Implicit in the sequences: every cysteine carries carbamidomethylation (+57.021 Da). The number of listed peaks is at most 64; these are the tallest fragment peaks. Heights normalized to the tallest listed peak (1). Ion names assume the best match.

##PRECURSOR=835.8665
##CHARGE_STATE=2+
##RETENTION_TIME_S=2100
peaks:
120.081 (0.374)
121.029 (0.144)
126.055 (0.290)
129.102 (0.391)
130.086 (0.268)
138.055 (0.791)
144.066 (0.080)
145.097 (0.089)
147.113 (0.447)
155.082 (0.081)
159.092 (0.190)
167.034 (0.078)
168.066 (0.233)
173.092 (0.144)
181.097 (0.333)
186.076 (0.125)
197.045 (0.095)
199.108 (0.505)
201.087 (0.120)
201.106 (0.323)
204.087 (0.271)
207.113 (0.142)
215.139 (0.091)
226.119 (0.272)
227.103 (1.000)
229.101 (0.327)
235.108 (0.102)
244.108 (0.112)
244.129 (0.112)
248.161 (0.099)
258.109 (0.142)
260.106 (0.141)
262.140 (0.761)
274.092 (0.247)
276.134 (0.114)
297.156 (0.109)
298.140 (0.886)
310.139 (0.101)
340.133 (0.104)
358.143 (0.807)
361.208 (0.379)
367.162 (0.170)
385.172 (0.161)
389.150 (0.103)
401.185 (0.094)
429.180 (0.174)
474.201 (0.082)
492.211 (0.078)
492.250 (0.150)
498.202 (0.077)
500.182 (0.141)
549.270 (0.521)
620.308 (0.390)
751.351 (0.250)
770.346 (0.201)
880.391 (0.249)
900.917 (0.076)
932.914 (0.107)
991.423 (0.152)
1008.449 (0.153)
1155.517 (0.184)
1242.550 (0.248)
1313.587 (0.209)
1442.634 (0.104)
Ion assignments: y1 147.113, y2 262.140, y3 361.208, y4 492.250, y5 549.270, y6 620.308, y7 751.351, y8 880.391, y9 1008.449, y10 1155.517, y11 1242.550, y12 1313.587, y13 1442.634, y14 2+ 770.346, b2 229.101, b3 358.143, b4 429.180, y1-H2O 129.102, y1-NH3 130.086, y2-H2O 244.129, y9-NH3 991.423, b3-H2O 340.133, b5-H2O 498.202, a2 201.106, a4 401.185, internal-Q[Deamidated]A-CO 173.092, internal-PQ[Deamidated]-CO 199.108, internal-Q[Deamidated]A 201.087, internal-SF-CO 207.113, internal-PQ[Deamidated] 227.103, internal-SF 235.108, internal-QE 258.109, internal-MAG 260.106, internal-FQ 276.134, internal-PQ[Deamidated]A 298.140, internal-PQ[Deamidated]AS 385.172, internal-QEM 389.150, internal-SFQE 492.211, F immonium 120.081
Proposed sequence: MPQ[Deamidated]ASFQEMAGMVDK (high)
Mods: deamidation on Q3
Theoretical neutral mass: 1669.7150 Da
Neutral mass: 1669.718 Da
Stretches of unproven order: none

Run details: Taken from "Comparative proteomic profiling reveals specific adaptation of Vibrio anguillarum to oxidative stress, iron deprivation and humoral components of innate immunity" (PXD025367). Conditions of this sample: organism: Vibrio anguillarum. The proteins underwent trypsin digestion. The fragmentation method was HCD, and the measurements were made on Q Exactive.